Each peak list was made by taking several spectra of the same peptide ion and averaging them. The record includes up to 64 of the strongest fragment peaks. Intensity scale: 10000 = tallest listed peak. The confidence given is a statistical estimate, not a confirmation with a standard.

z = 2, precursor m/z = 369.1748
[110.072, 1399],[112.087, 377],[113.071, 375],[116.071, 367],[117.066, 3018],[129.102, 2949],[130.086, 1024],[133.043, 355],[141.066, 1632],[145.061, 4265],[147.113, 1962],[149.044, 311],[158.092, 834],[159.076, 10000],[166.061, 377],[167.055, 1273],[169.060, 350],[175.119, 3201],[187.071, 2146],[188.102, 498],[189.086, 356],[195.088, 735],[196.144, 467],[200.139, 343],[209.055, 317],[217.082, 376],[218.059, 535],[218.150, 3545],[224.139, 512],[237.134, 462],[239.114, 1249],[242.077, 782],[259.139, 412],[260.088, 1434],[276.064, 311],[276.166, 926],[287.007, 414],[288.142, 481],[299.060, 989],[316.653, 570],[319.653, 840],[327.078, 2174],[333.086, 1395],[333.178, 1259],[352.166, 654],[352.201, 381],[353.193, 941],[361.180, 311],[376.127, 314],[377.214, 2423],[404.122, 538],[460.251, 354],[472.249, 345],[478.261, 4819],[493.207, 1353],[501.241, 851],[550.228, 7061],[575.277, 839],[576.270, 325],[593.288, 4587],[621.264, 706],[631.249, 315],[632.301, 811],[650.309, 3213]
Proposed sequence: SGDTTTR (confidence 0.99)
Cleavages seen: 6 of 6 | Source protein: Uncharacterized protein YjaH (yjaH, P32681)
Annotated peaks: 112.087 imm R-17; 117.066 a2; 145.061 b2; 158.092 y1-17; 175.119 y1; 242.077 b3-18; 259.139 y2-17; 260.088 b3; 276.166 y2; 288.142 y5-18(2+); 316.653 y6-18(2+); 377.214 y3; 460.251 y4-18; 478.261 y4; 575.277 y5-18; 593.288 y5; 632.301 y6-18; 650.309 y6

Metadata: The material is from Escherichia coli. Fragmentation by HCD.